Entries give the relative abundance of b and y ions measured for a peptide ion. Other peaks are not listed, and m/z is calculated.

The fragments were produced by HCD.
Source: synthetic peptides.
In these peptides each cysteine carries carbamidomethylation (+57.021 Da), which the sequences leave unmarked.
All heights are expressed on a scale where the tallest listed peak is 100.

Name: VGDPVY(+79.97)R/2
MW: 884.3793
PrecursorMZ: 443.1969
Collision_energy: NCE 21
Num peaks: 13
157.097 17 b2
175.119 2 y1
272.124 50 b3
307.639 54 y4 2+
365.152 36 y5 2+
369.177 2 b4
393.663 3 y6 2+
418.149 6 y2
468.245 2 b5
517.217 6 y3
614.270 100 y4
729.297 25 y5
786.318 47 y6

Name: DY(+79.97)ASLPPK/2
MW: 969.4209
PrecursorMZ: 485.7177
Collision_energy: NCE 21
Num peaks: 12
147.113 5 y1
244.166 12 y2
341.218 100 y3
359.064 32 b2
430.101 14 b3
454.302 6 y4
517.133 12 b4
541.334 16 y5
612.372 36 y6
630.217 17 b5
727.270 2 b6
855.401 2 y7

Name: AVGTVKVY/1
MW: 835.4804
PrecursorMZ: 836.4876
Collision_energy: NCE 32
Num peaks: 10
171.113 22 b2
228.134 7 b3
281.150 6 y2
329.182 81 b4
409.245 66 y3
428.250 34 b5
508.313 8 y4
556.345 25 b6
655.414 100 b7
666.382 10 y6